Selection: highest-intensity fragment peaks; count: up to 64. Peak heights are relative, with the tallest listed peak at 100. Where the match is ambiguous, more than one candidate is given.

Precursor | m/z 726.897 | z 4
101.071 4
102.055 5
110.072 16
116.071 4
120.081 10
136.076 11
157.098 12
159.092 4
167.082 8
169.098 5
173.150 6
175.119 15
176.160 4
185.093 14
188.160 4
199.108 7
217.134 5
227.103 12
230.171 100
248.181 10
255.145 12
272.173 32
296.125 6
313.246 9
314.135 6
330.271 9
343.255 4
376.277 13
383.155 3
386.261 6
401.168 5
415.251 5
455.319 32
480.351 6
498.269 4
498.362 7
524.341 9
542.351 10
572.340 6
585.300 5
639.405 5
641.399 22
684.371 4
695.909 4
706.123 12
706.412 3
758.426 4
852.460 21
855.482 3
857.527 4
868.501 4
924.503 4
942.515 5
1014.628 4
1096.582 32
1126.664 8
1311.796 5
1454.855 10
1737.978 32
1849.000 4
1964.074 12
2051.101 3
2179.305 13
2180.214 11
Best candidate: K[TMT6plex]PSPSESPEPWK[TMT6plex]PFPAVSPEPR (80%); or [TMT6plex]-KPSPSESPEPWK[TMT6plex]PFPAVSPEPR (20%)
The fragments leave the site open.
Protein match: Chromosome alignment-maintaining phosphoprotein 1 (CHAMP1, Q96JM3) | Taxon: Homo sapiens | Precursor neutral mass: 2903.559 Da
Assignments (top candidate): {"immonium E": 102.055, "immonium F": 120.081, "immonium W": 159.092, "y1": 175.119, "tag ion": 230.171, "y2-NH3": 255.145, "y2": 272.173, "internal-PSE-H2O": 296.125, "internal-PSE": 314.135, "a1": 330.271, "internal-SPSE": 401.168, "b2": 455.319, "y4": 498.269, "b3-H2O": 524.341, "b3": 542.351, "y5": 585.300, "b4": 639.405, "internal-PWK[TMT6plex]": 641.399, "y6": 684.371, "y8": 852.460, "b6": 855.482, "b7-H2O": 924.503, "b7": 942.515, "y10": 1096.582, "y14-NH3": 1849.000}

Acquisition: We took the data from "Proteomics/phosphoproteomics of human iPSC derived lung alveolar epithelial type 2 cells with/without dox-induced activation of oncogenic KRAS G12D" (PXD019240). The sample comes from Homo sapiens. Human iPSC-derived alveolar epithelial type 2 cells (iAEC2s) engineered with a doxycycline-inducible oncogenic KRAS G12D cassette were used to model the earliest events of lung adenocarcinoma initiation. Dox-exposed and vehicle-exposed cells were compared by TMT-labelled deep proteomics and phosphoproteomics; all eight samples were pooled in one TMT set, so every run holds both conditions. Experimental condition: strain: iPSC line with NKX2-1 GFP and SFTPC tdTomato reporters; material: iPSC-derived alveolar epithelial type 2 cells; genotype: doxycycline-inducible KRAS G12D in AAVS1; extract: whole proteome; tmt mix: doxycycline vs vehicle. Protein digestion was performed with trypsin. Spectra from Q Exactive HF-X. Processing: isotope clusters collapsed and converted to charge 1; other peaks left as measured.